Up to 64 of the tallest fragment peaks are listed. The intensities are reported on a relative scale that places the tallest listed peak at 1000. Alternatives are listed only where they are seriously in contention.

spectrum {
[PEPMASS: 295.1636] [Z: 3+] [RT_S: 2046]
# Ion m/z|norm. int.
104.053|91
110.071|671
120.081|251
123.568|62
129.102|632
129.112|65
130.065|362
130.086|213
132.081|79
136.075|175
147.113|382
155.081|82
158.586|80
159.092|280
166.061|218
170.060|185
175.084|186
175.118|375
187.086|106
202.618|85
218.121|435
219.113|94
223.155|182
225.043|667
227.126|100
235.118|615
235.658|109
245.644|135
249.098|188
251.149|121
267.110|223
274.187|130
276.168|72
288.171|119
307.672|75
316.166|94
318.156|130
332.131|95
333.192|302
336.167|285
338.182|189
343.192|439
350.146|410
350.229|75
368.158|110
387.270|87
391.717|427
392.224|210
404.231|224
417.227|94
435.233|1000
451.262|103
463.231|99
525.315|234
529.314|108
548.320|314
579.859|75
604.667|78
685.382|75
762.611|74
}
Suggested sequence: TPHIPYR (99%)
Modifications: none | Elemental formula: C41H62N12O10 | Calculated mass: 882.4712 Da | Mass error: -2.5 ppm | Bonds covered: 6 of 6 | Protein's organism: Cricetulus griseus | Order not fixed by the main ion series: none
Annotation: imm. H = 110.071, imm. R = 129.112, imm. Y = 136.075, y1 = 175.118, y3++ = 218.121, b3-H2O = 318.156, b3 = 336.167, y2 = 338.182, y5++ = 343.192, y6++ = 391.717, y3 = 435.233, y4 = 548.320, y5 = 685.382

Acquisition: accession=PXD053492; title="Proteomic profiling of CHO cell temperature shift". Species sampled: Cricetulus griseus. Protease: trypsin. Instrument: Orbitrap Eclipse, HCD.